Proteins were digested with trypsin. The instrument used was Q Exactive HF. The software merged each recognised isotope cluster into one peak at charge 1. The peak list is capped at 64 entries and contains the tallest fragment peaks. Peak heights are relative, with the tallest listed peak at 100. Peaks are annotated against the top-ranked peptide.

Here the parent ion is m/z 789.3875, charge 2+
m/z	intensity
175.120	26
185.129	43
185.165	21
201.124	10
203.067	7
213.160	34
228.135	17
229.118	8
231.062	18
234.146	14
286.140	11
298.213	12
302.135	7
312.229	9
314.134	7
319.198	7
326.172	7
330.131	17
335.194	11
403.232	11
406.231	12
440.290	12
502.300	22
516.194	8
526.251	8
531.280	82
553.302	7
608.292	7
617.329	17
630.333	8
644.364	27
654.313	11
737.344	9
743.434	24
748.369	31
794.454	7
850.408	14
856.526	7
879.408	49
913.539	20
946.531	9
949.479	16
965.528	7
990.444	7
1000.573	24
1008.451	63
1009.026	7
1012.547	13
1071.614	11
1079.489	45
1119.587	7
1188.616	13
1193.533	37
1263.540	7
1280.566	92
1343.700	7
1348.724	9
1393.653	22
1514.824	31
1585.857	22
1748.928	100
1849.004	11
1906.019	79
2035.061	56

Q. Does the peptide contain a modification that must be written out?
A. No, none.

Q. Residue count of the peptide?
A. A total of 14 residues.

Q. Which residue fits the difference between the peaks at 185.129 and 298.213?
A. The interval measures 113.084 and matches leucine or isoleucine (L/I), residue mass 113.084.

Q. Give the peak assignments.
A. 175.120 is y1, 403.232 is y3, 502.300 is y4, 617.329 is y5, 748.369 is y6, 879.408 is y7, 1008.451 is y8, 1079.489 is y9, 1193.533 is y10, 1280.566 is y11, 1393.653 is y12, 185.129 is b2, 298.213 is b3, 990.444 is y8-H2O, 1263.540 is y11-NH3, 553.302 is b6-NH3

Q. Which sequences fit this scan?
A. ALLSNAEMMDVLDR [firm, 99%]

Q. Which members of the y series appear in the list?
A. y1, y3, y4, y5, y6, y7, y8, y9, y10, y11 and y12.

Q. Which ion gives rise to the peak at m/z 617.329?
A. The signal at m/z 617.329 is annotated y5: the last 5 residues (DVLDR), charge 1+.

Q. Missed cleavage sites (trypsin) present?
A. There are none.